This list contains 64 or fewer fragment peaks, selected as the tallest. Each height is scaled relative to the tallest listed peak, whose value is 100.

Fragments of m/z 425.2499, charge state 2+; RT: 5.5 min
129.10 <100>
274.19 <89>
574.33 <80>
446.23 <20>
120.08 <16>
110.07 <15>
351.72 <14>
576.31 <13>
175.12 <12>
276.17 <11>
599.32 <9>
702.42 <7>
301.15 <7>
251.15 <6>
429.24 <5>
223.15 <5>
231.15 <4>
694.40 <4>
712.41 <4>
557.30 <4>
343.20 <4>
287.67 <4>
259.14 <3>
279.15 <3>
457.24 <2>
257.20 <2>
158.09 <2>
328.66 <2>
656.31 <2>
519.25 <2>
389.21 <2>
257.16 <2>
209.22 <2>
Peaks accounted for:
- y1, 175.12
- y2, 274.19
- y3, 389.21
- y4, 446.23
- y5, 574.33
- y5++, 287.67
- y6, 702.42
- y6++, 351.72
- b2, 276.17
- b4++, 231.15
- b5, 576.31
- y1-NH3, 158.09
- y2-NH3, 257.16
- y5-NH3, 557.30
- y5-NH3++, 279.15
- y6-NH3++, 343.20
- b2-NH3, 259.14
- internal-KK, 257.20
- internal-KGD, 301.15
- internal-KKGD, 429.24
- imm F, 120.08
Possible peptides:
- FKKGDVR - 99%
Modified residues: none | Formula: C38H64N12O10 | Calculated monoisotopic mass: 848.4868 Da | Share of listed intensity explained: 67% | Backbone bonds with an ion: 6 of 6 | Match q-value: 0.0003 | Protein: ATP-dependent RNA helicase DDX1 (DDX1, Q92499) | Protein positions: 561-567 | Protein's organism: Homo sapiens | Observed mass: 848.485 Da | Order taken from the database: none

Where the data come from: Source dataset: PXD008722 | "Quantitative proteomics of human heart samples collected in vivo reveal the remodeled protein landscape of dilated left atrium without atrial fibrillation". Sample: Homo sapiens. Conditions of this sample: material: right atrium biopsy; clinical group: mitral valve regurgitation; fraction: 12. The protease here was trypsin. Acquired on Q Exactive with HCD.